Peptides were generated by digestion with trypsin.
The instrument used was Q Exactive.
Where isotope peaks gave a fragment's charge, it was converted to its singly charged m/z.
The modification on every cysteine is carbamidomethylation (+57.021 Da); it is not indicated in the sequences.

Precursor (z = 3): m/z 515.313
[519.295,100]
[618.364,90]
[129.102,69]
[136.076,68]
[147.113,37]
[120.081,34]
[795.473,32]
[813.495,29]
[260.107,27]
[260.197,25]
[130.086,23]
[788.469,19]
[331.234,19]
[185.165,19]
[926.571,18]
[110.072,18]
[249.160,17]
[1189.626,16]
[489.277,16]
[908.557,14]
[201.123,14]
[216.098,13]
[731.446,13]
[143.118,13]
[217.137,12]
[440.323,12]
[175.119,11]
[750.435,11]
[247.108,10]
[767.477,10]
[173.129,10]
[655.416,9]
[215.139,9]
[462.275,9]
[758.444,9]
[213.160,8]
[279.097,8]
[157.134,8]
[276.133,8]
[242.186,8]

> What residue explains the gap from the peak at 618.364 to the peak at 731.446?
Peak-to-peak difference 113.082; matches leucine or isoleucine (L/I), residue mass 113.084.

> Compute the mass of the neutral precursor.
That works out to 1542.917 Da: (m/z − 1.00728) × 3.

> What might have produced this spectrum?
KVLVTGGTGLVGMALK, probability 99%

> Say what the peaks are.
y5 519.295; y6 618.364; y1-H2O 129.102; y1 147.113; b9-H2O 795.473; int(GMA) 260.107; y2 260.197; y1-NH3 130.086; y8 788.469; y3 331.234; int(VL-CO) 185.165; b10 926.571; b10-H2O 908.557; int(VT) 201.123; int(TGG) 216.098; y7 731.446; b4 440.323; int(VT-CO) 173.129; b7 655.416; y4 462.275; int(VL) 213.160; y2-H2O 242.186

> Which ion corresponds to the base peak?
m/z: 519.295 | Ion: y5 | Description: the last 5 residues (GMALK), charge 1+